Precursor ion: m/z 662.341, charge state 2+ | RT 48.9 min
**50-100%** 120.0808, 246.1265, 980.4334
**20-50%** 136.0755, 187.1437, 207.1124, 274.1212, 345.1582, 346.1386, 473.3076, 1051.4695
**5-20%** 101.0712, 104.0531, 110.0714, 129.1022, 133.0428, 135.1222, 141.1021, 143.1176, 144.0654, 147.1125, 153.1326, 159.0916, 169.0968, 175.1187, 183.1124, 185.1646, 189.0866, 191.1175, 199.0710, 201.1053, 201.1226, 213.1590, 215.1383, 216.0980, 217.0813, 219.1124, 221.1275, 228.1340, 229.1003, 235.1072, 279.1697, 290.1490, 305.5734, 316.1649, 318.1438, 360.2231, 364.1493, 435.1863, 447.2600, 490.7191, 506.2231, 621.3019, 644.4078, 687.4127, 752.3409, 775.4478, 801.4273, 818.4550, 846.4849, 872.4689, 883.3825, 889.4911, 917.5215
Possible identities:
- DTFAAMGR(+0.98)LNVK, probability 90%
Monoisotopic mass: 1322.6653 Da
Intensity explained: 39%
Cleavages seen: 8 of 11
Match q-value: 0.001
Order not fixed by the main ion series: D1-T2, G7-R8, N10-V11
Peak labels: 147.1125 = y1 | 360.2231 = y3 | 473.3076 = y4 | 687.4127 = y6 | 818.4550 = y7 | 889.4911 = y8 | 217.0813 = b2 | 364.1493 = b3 | 435.1863 = b4 | 506.2231 = b5 | 129.1022 = y1-H2O | 801.4273 = y7-NH3 | 872.4689 = y8-NH3 | 199.0710 = b2-H2O | 346.1386 = b3-H2O | 189.0866 = a2 | 274.1212 = AAM internal | 290.1490 = FAA internal | 104.0531 = M immonium | 120.0808 = F immonium

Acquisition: The sample analysed here came from Mus musculus. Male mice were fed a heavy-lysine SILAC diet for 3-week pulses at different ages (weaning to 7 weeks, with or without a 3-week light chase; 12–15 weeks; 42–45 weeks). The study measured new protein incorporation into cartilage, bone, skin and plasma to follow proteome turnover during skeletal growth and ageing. Sample details: treatment: pulsed SILAC heavy lysine diet. Proteins were subjected to digestion with trypsin. MS2 fragmentation method: HCD.